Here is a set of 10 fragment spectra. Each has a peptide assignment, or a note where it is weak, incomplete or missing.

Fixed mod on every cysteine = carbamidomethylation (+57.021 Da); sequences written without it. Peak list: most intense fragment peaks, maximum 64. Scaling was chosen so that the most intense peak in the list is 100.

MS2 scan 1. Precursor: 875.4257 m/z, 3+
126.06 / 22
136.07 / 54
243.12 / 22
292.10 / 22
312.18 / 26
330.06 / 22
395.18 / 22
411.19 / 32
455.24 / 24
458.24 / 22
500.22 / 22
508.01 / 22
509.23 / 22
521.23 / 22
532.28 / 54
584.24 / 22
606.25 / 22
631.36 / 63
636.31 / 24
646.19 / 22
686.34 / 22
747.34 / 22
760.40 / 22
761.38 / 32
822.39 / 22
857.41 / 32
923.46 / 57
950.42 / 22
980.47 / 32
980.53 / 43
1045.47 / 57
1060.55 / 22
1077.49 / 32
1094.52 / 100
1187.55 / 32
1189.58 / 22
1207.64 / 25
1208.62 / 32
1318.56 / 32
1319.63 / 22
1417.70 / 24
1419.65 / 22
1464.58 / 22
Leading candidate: AAPENAVANAYDMVINGYEVGGGSVR (prob. 0.90)
Precursor mass error: +8.2 ppm
Explained intensity: 38%
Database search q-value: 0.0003
Source protein: Aspartate--tRNA ligase (aspS, Q8XCI7)
Protein positions: 464-489
Identified fragments:
1094.52  y11
631.36  y7
923.46  y9
532.28  y6
1077.49  y11-NH3
1187.55  b12
980.47  y10
1318.56  b13
636.31  b7-NH3
458.24  y5-NH3
760.40  y8
1189.58  y12-H2O

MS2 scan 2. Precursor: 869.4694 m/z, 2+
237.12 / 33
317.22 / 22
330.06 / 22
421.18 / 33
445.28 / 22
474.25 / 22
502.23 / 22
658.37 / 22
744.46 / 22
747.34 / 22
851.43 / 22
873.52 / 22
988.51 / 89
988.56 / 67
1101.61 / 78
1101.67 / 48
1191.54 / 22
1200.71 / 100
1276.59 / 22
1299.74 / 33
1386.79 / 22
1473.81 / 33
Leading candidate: YTSSVVIDESVIQGIK (prob. 0.90)
Precursor mass error: +2.7 ppm
Explained intensity: 33%
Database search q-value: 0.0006
Source protein: Acetate kinase (ackA, P0A6A5)
Protein positions: 99-114
Identified fragments:
1101.61  y10
237.12  a2
1299.74  y12
1473.81  y14
1386.79  y13
317.22  y3
445.28  y4
744.46  y7

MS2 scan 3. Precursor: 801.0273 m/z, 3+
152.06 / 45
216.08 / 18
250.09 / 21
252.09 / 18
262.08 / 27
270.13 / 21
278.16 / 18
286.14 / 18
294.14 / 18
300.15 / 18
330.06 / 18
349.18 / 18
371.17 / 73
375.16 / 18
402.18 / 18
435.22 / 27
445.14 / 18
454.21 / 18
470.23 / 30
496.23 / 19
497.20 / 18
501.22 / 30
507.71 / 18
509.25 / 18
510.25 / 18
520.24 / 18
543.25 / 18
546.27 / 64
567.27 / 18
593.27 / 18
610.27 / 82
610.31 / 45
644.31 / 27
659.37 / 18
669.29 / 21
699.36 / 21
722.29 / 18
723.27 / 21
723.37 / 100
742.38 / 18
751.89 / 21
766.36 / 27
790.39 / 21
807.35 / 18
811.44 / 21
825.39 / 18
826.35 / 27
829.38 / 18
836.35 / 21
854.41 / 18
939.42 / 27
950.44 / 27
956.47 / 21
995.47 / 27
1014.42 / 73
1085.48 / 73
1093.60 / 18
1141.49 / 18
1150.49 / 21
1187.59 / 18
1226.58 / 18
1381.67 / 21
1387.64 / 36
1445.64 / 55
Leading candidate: NGQAVGTNTIGSSEACMLGGM(+15.99)AMK (prob. 0.50) / NGQAVGTNTIGSSEACMLGGMAM(+15.99)K (prob. 0.40)
Identified fragments, assuming the first:
610.27  y6
1085.48  y10
371.17  b4
1014.42  y9
546.27  y6-CH4SO
1387.64  b15
470.23  b5
262.08  int GGM(+15.99)
995.47  b11-H2O
956.47  b10
496.23  y4
507.71  y9 2+
1187.59  b13
278.16  y2
509.25  b6-H2O
825.39  b9-H2O
854.41  y8

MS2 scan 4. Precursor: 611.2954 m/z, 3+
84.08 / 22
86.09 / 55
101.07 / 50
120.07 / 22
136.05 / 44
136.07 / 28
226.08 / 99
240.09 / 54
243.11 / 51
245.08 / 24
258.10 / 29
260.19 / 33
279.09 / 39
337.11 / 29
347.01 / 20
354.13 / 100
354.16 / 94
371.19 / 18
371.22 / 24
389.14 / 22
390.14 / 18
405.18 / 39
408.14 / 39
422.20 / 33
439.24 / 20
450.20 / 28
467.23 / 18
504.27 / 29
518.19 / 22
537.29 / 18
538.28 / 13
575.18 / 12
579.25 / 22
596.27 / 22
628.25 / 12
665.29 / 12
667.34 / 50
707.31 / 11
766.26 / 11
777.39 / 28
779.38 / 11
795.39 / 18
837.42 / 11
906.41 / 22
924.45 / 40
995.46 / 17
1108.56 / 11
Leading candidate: (-17.03)-QNQLEQLAEQYDELK (prob. 0.99)
Precursor mass error: +0.4 ppm
Explained intensity: 24%
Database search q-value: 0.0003
Source protein: DNA-directed RNA polymerase subunit beta (rpoB, P0A8V4)
Protein positions: 1008-1022
Identified fragments:
667.34  y5
924.45  y7
504.27  y4
450.20  b4-NH3
777.39  y6-H2O
371.22  y3-H2O
579.25  b5-NH3
596.27  b5
906.41  y7-H2O
467.23  b4
795.39  y6
995.46  y8
707.31  b6-NH3
837.42  b7
1108.56  y9

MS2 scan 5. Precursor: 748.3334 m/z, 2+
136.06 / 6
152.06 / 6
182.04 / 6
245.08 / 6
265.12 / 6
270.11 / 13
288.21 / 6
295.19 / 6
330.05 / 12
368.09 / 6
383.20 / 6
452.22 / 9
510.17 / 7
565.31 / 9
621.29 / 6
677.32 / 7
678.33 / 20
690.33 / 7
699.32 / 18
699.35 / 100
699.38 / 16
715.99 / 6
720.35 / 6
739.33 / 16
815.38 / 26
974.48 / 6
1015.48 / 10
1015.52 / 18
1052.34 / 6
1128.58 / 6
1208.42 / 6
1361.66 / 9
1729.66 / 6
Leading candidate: T(+79.97)GELSIHCTELR (prob. 0.90)
Precursor mass error: -1.0 ppm
Explained intensity: 51%
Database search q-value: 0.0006
Identified fragments:
699.35  prec-H3PO4 2+
815.38  y6
678.33  y5
739.33  prec-H2O 2+
1015.48  y8
720.35  b7-H3PO4
288.21  y2
368.09  b3
383.20  b4-H3PO4
1128.58  y9

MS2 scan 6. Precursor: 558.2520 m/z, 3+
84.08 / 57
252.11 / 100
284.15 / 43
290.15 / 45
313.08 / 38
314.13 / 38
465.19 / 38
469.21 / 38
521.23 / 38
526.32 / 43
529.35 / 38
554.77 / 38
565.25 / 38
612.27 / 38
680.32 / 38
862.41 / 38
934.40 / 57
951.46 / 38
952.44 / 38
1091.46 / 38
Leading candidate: HNPTDPTWYDRDR (prob. 0.90)
Precursor mass error: -2.9 ppm
Explained intensity: 30%
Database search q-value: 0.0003
Source protein: Transketolase 2 (tktB, P33570)
Protein positions: 46-58
Identified fragments:
252.11  b2
290.15  y2
612.27  y9 2+
554.77  y8 2+
565.25  b5

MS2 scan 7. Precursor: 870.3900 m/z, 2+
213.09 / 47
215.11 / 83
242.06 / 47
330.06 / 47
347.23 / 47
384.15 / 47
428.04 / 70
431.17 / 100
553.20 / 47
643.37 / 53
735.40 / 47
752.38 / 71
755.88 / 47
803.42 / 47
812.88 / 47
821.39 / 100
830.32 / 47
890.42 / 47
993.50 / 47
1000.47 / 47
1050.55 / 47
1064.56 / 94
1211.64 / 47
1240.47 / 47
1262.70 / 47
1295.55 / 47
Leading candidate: MT(+79.97)ESFAQLFEESLK (prob. 0.70) / MTES(+79.97)FAQLFEESLK (prob. 0.20)
Source protein: Small ribosomal subunit protein bS1 (rpsA, P0AG69)
Protein positions: 1-14
Identified fragments, assuming the first:
821.39  prec-H3PO4 2+
1064.56  y9
752.38  y6
347.23  y3
755.88  y13-H3PO4 2+
890.42  b8-H3PO4
1211.64  y10
1295.55  b11-H3PO4

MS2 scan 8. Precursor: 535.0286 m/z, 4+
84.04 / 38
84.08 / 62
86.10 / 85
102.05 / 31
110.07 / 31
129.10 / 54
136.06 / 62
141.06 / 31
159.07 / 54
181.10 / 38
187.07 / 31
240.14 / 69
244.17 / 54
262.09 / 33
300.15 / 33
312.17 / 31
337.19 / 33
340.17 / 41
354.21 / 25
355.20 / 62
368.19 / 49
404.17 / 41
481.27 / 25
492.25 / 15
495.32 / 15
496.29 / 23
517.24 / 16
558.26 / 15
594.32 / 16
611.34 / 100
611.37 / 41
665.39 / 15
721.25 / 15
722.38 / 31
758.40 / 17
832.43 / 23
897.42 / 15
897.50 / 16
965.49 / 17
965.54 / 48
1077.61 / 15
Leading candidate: GEILGGM(+15.99)AAVEQPEKPAAQPK (prob. 0.60)
Identified fragments:
611.34  y6
86.10  Imm-L/I
240.14  int PAA
355.20  y3-NH3
129.10  y1-H2O
159.07  a2
244.17  y2
368.19  int PAAQ
965.54  y9
84.04  Imm-E-H2O
187.07  b2
354.21  y3-H2O
594.32  y6-NH3

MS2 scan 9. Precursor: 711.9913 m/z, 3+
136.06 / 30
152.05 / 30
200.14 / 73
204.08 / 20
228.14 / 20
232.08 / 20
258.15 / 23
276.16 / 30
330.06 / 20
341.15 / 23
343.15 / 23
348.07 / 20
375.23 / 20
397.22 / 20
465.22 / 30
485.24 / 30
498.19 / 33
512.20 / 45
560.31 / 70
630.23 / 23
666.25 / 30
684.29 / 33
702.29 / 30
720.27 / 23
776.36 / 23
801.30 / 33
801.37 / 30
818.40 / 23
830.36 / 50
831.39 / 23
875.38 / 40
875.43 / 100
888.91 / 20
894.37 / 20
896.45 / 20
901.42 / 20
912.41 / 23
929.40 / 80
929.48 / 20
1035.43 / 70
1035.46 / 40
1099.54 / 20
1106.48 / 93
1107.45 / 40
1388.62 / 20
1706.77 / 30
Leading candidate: NLDDGSVEVVACGEEGQVEK (prob. 0.90)
Precursor mass error: -0.5 ppm
Explained intensity: 46%
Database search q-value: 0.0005
Source protein: Acylphosphatase (yccX, P0AB66)
Protein positions: 38-57
Identified fragments:
875.43  y8
1106.48  y10
200.14  a2
560.31  y5
1035.43  y9
830.36  b8
498.19  b5-NH3
684.29  b7-NH3
276.16  y2
801.37  y7-NH3
258.15  y2-H2O
818.40  y7
912.41  b9-NH3
228.14  b2
375.23  y3
1099.54  b11

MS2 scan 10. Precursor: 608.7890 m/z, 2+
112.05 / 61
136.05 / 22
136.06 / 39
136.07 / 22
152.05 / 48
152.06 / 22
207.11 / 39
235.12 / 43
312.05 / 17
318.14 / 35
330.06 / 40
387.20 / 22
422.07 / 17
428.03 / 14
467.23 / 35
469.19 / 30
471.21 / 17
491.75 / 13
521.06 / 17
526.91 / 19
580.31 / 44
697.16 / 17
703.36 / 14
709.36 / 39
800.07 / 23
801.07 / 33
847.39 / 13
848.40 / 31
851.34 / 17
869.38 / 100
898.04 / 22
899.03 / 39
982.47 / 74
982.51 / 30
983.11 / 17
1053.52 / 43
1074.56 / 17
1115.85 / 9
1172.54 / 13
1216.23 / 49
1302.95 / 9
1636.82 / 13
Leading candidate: YALCELYER (prob. 0.99)
Precursor mass error: +3.3 ppm
Explained intensity: 31%
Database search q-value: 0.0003
Source protein: 6-phospho-beta-glucosidase BglA (bglA, Q46829)
Protein positions: 360-368
Identified fragments:
869.38  y6
982.47  y7
580.31  y4
1053.52  y8
709.36  y5
207.11  a2
467.23  y3
491.75  y7 2+

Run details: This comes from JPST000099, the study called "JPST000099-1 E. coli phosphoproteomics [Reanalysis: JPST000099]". Organism: Escherichia coli. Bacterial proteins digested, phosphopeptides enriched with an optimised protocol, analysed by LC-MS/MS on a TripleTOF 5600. Peptides were produced with trypsin as the protease. MS instrument: TripleTOF 5600.